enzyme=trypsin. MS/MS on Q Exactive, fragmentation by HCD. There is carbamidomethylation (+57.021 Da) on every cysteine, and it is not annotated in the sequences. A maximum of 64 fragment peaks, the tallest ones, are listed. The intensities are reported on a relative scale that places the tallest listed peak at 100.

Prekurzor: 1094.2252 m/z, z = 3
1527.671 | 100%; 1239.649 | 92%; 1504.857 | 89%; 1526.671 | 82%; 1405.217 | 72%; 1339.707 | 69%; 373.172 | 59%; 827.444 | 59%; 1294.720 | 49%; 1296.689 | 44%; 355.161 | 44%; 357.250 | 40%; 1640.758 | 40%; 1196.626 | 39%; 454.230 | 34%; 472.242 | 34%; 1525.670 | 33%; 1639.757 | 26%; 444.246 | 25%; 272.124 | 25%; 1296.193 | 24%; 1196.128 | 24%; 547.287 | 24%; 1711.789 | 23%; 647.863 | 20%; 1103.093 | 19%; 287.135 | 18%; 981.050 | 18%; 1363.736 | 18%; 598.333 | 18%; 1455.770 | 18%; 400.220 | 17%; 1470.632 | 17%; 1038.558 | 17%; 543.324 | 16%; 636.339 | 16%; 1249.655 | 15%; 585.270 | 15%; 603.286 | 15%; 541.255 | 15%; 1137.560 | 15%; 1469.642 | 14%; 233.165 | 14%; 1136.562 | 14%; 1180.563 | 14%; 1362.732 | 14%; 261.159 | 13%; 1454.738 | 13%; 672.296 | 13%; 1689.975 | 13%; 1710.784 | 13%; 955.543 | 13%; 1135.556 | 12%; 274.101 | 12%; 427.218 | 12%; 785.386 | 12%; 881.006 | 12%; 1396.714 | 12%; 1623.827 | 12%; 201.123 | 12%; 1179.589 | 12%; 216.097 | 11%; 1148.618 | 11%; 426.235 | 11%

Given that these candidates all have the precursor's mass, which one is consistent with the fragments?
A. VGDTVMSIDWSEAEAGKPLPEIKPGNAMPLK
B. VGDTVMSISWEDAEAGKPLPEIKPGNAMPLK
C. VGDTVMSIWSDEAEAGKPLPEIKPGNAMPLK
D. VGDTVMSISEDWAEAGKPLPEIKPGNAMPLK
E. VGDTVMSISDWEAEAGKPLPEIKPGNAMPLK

Choice B, VGDTVMSISWEDAEAGKPLPEIKPGNAMPLK. Matched b and y ions: 18 for A, 21 for B, 19 for C, 19 for D and 19 for E.

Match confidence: 99%
Peaks accounted for:
- internal TV, 201.123
- b3, 272.124
- b4-H2O, 355.161
- y3, 357.250
- b4, 373.172
- a5, 444.246
- b5-H2O, 454.230
- b5, 472.242
- b6-H2O, 585.270
- b6, 603.286
- y12^2, 647.863
- b7-H2O, 672.296
- b8-H2O, 785.386
- y8, 827.444
- y17^2, 881.006
- y9, 955.543
- y19^2, 981.050
- y20^2, 1038.558
- y21^2, 1103.093
- y22^2, 1196.128
- y22^2 iso1, 1196.626
- y23^2, 1239.649
- y12, 1294.720
- y24^2, 1296.193
- y24^2 iso1, 1296.689
- y25^2, 1339.707
- y26-NH3^2, 1396.714
- y26^2, 1405.217
- y27^2, 1454.738
- y14, 1504.857
- y16, 1689.975